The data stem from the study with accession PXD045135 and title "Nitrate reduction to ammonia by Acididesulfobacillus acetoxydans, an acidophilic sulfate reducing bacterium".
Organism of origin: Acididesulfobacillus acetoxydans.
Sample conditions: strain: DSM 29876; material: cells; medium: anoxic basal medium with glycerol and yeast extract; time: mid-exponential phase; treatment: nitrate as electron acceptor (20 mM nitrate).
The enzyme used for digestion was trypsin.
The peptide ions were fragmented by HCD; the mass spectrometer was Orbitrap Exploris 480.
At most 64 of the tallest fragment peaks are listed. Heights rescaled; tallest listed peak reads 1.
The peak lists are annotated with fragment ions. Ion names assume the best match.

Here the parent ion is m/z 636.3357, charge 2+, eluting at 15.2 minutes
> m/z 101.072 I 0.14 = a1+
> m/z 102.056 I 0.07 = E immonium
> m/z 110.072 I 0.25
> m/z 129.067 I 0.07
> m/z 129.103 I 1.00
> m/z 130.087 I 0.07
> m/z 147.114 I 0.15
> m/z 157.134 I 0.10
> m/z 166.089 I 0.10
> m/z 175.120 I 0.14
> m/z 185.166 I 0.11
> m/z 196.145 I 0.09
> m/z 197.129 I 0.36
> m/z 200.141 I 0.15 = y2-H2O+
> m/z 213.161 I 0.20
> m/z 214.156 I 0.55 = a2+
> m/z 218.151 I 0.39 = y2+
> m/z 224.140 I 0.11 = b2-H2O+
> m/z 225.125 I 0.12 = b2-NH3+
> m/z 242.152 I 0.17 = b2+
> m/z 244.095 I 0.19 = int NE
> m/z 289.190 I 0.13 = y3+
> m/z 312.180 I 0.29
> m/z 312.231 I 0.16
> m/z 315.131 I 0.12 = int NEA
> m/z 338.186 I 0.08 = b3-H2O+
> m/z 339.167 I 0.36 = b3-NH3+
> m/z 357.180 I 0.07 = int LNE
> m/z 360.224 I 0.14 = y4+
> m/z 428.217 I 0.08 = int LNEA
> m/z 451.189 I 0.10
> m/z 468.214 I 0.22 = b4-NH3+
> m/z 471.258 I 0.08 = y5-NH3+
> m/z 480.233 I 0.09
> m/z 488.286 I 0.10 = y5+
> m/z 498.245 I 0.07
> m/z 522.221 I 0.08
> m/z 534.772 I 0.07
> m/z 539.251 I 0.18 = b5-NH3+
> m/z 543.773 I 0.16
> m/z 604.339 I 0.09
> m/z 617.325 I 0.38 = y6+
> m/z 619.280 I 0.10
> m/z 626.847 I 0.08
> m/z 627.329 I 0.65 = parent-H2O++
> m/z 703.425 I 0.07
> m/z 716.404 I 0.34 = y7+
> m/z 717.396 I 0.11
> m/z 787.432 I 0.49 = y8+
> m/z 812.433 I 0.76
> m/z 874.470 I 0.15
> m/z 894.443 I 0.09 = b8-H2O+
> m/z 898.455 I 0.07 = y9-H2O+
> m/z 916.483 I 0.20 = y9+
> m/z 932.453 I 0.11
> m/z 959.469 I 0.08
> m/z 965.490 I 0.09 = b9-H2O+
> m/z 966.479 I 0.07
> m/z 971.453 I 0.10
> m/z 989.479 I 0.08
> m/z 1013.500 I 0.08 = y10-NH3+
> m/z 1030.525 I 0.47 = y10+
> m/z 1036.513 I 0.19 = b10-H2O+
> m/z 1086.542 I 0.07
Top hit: QLNEAVEQAAKA
ID confidence: 0.99
Molecular formula: C53H90N16O20
Precursor error: +4.0 ppm
Explained intensity: 54%
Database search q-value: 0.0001
Source protein: Prismane_assoc: hybrid cluster protein-associated redox disulfide domain (DEACI_0214, A0A8S0WHT9)
Location: 57-68
Neutral mass: 1270.657 Da
Stretches of unproven order: Q1-L2, K11-A12